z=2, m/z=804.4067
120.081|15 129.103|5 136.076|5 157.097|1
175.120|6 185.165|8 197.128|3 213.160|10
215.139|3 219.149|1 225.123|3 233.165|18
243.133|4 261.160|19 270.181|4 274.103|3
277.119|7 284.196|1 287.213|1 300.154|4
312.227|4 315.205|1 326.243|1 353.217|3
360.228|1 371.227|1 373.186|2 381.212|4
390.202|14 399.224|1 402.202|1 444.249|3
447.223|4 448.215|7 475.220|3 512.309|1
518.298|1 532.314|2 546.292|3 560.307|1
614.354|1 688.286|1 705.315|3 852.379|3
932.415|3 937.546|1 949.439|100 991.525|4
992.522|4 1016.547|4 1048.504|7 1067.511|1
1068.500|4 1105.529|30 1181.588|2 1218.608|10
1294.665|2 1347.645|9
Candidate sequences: {"LFELGVPFQEGSER": "confident, 99%"}
Formula: C73H110N18O23
Precursor error: -0.2 ppm
Share of listed intensity explained: 80%
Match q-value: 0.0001
Assignments: 949.44 y8+, 1105.53 y10+, 261.16 b2+, 233.17 a2+, 120.08 immonium F, 390.20 b3+, 1218.61 y11+, 1347.65 y12+, 277.12 FE internal, 448.22 y4+, 1048.50 y9+, 175.12 y1+, 129.10 GV-CO internal, 447.22 FELG internal, 243.13 EL internal, 270.18 LGV internal, 300.15 ELG internal, 274.10 EGS internal, 215.14 EL-CO internal, 852.38 y7+, 225.12 EL-H2O internal, 932.42 y8-NH3+, 475.22 y8++, 197.13 VP internal, 705.32 y6+, 373.19 y3-H2O+, 532.31 a5+, 560.31 b5+, 399.22 ELGV internal, 688.29 y6-NH3+, 157.10 GV internal

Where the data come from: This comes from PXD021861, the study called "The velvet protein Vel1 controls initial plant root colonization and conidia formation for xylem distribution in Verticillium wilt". The sample material stems from Verticillium dahliae JR2. Recorded for this sample: strain: JR2; material: mycelium; medium: potato dextrose medium; time: 72 h growth; extract: GFP-Trap affinity pull-down. Proteolysis was carried out with trypsin. Data were collected on Q Exactive HF. Processing: isotope clusters collapsed and converted to charge 1; other peaks left as measured.